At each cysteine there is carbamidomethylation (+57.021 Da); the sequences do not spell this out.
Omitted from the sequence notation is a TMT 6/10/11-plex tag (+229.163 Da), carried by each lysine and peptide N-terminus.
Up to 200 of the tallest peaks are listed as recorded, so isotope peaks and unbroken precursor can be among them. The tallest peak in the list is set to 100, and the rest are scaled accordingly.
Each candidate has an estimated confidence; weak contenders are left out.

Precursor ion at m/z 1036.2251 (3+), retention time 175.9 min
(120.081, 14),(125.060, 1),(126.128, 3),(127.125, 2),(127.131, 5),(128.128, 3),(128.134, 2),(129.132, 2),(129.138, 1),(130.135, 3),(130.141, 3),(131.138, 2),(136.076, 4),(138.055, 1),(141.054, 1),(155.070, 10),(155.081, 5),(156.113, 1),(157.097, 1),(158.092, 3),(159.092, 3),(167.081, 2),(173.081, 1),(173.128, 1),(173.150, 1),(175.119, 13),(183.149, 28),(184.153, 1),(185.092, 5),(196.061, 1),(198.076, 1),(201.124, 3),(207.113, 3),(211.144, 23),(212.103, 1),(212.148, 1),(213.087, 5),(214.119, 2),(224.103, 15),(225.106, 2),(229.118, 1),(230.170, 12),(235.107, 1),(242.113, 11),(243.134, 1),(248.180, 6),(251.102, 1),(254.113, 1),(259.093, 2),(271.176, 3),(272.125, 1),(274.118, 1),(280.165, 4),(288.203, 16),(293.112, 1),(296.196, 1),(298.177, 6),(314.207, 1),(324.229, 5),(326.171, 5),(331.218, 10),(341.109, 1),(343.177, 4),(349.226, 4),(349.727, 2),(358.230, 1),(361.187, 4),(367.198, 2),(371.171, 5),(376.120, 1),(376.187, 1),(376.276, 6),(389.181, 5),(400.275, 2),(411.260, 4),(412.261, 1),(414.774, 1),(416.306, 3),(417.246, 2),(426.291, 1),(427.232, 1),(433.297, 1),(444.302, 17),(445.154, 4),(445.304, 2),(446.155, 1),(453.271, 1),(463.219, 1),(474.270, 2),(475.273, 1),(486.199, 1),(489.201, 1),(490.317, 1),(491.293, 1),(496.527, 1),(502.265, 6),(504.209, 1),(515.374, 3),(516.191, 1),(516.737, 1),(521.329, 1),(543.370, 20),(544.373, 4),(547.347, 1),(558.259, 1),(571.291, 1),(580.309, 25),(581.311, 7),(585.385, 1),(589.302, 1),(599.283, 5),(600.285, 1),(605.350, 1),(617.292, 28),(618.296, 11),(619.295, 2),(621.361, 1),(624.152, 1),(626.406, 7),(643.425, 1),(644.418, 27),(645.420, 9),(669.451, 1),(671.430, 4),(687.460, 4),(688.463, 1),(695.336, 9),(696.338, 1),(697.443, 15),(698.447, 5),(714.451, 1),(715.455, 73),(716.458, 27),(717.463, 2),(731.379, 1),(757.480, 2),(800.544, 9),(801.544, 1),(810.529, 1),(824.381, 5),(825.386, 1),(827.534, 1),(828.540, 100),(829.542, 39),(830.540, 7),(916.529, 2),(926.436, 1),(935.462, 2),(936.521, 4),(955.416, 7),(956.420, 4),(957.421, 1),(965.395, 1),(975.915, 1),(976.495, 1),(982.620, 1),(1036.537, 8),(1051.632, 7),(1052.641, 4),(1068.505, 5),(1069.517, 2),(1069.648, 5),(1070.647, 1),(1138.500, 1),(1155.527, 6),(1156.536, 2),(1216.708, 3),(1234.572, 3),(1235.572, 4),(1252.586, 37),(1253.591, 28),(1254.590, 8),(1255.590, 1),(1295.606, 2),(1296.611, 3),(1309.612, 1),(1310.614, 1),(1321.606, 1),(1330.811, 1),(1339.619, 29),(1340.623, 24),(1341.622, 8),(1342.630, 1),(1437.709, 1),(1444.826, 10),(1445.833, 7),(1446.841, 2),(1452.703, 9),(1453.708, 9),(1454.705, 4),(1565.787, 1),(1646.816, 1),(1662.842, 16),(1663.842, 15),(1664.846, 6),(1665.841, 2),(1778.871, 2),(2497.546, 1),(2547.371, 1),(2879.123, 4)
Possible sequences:
  TIVTALPGSFLDPLLSPSLMEDYELR	very strong, 99%
Molecular formula: C139[13C]4H229N30[15N]O43S; Theoretical neutral mass: 3105.6511 Da; Mass error: +0.8 ppm; Intensity explained: 87%; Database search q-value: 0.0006; From protein: Protein EFR3 homolog A (EFR3A, Q14156); Protein's organism: Homo sapiens; Order not shown by the fragments: P7-G8, L11-D12
Assignments: 120.081 is immonium F, 126.128 is reporter ion, 127.125 is reporter ion, 127.131 is reporter ion, 128.128 is reporter ion, 128.134 is reporter ion, 129.132 is reporter ion, 129.138 is reporter ion, 130.135 is reporter ion, 130.141 is reporter ion, 131.138 is reporter ion, 136.076 is immonium Y, 155.081 is internal-PG, 157.097 is internal-SP-CO, 158.092 is y1-NH3, 167.081 is internal-SP-H2O, 173.128 is internal-VT-CO, 175.119 is y1, 183.149 is internal-LP-CO, 184.153 is internal-LP-CO iso1, 185.092 is internal-SP, 201.124 is internal-VT, 207.113 is internal-SF-CO, 211.144 is internal-LP, 212.148 is internal-LP iso1, 213.087 is internal-DP, 224.103 is internal-PGS-H2O, 225.106 is internal-PGS-H2O iso1, 229.118 is internal-LD, 230.170 is tag ion, 235.107 is internal-SF, 242.113 is internal-PGS, 243.134 is internal-EL, 254.113 is internal-SPS-H2O, 271.176 is y2-NH3, 272.125 is internal-SPS, 280.165 is internal-LSP-H2O, 288.203 is y2, 293.112 is internal-YE, 296.196 is internal-IVT-H2O, 298.177 is internal-LSP, 314.207 is internal-IVT, 324.229 is internal-PLL, 326.171 is internal-LDP, 331.218 is b1, 376.120 is internal-MED, 376.187 is internal-FLD, 389.181 is internal-PGSF, 411.260 is internal-PLLS, 412.261 is internal-PLLS iso1, 416.306 is a2, 417.246 is y3, 426.291 is b2-H2O, 444.302 is b2, 445.304 is b2 iso1, 463.219 is internal-SFLD, 489.201 is internal-LMED, 502.265 is internal-PGSFL, 515.374 is a3, 543.370 is b3, 544.373 is b3 iso1, 558.259 is internal-PSLME, 580.309 is y4, 581.311 is y4 iso1, 617.292 is internal-PGSFLD, 618.296 is internal-PGSFLD iso1, 619.295 is internal-PGSFLD iso2, 626.406 is b4-H2O, 644.418 is b4, 645.420 is b4 iso1, 687.460 is a5, 688.463 is a5 iso1, 695.336 is y5, 696.338 is y5 iso1, 697.443 is b5-H2O, 698.447 is b5-H2O iso1, 715.455 is b5, 716.458 is b5 iso1, 717.463 is b5 iso2, 800.544 is a6, 801.544 is a6 iso1, 810.529 is b6-H2O, 824.381 is y6, 825.386 is y6 iso1, 828.540 is b6, 829.542 is b6 iso1, 830.540 is b6 iso2, 955.416 is y7, 956.420 is y7 iso1, 957.421 is y7 iso2, 982.620 is b8, 1051.632 is b9-H2O, 1052.641 is b9-H2O iso1, 1068.505 is y8, 1069.517 is y8 iso1, 1069.648 is b9, 1070.647 is b9 iso1, 1138.500 is y9-NH3, 1155.527 is y9, 1156.536 is y9 iso1, 1216.708 is b10, 1234.572 is y10-H2O, 1235.572 is y10-NH3, 1252.586 is y10, 1253.591 is y10 iso1, 1254.590 is y10 iso2, 1255.590 is y10 iso3, 1321.606 is y11-H2O, 1339.619 is y11, 1340.623 is y11 iso1, 1341.622 is y11 iso2, 1342.630 is y11 iso3, 1444.826 is b12, 1445.833 is b12 iso1, 1446.841 is b12 iso2, 1452.703 is y12, 1453.708 is y12 iso1, 1454.705 is y12 iso2, 1565.787 is y13, 1662.842 is y14, 1663.842 is y14 iso1, 1664.846 is y14 iso2, 1665.841 is y14 iso3

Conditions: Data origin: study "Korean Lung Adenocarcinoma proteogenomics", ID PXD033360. Sample: Homo sapiens. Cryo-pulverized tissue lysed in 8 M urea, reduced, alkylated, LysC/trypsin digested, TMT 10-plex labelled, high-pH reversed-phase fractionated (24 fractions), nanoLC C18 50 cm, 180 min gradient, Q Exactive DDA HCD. Proteins were digested with trypsin. Acquired on Q Exactive with HCD.